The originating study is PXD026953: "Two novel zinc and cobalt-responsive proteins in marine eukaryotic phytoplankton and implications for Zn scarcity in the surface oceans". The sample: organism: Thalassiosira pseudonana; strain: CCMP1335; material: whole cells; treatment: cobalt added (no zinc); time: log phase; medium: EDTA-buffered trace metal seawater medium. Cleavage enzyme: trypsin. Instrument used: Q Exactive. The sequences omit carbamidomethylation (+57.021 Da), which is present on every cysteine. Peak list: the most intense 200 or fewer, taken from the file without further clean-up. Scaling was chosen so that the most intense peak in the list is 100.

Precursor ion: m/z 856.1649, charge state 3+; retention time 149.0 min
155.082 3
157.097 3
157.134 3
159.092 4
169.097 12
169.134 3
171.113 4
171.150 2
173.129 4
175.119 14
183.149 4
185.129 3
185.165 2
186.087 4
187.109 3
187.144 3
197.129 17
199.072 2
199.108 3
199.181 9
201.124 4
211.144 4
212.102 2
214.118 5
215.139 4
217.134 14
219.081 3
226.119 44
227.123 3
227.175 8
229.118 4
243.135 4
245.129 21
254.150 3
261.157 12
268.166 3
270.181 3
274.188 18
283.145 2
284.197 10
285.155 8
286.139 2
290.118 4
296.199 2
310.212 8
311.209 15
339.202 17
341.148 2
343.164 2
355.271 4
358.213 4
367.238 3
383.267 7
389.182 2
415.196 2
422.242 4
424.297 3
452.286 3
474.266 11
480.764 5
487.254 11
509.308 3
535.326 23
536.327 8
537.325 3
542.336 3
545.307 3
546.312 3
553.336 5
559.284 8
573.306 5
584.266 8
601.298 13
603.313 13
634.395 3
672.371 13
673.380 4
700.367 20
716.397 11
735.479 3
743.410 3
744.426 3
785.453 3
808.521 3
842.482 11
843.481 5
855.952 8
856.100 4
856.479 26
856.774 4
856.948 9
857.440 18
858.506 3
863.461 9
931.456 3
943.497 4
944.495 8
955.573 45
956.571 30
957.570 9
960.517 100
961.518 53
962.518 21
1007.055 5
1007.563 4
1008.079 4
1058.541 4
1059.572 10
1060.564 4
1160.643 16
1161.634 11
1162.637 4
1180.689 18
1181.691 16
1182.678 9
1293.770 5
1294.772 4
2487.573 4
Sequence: LLGVLAM(+15.99)AAVPAGLITVPFIENVNK
Probability: 99%
Not ruled out: none
Mass error: +4.8 ppm
Backbone bonds with an ion: 15 of 24
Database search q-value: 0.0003
Precursor neutral mass: 2565.473 Da
Residues the ladder does not order: L5-A8, A9-V10, P11-G13, N22-V23, N24-K25
Marked peaks:
199.181  a2
226.119  int. PAG
227.123  int. PAG iso1
227.175  b2
261.157  y2
268.166  int. AVP
270.181  int. LGV
284.197  b3
290.118  int. AM(+15.99)A
339.202  int. AAVP
343.164  int. ENV
355.271  a4
358.213  int. PFI
383.267  b4
452.286  int. PAGLI
474.266  y4
480.764  y8^2
487.254  int. PFIE
553.336  int. PAGLIT
601.298  int. PFIEN
603.313  y5
700.367  int. PFIENV
716.397  y6
785.453  b8
863.461  y7
943.497  y8-NH3
955.573  b10
956.571  b10 iso1
957.570  b10 iso2
960.517  y8
961.518  y8 iso1
962.518  y8 iso2
1059.572  y9
1160.643  y10
1180.689  b13
1181.691  b13 iso1
1293.770  b14
1294.772  b14 iso1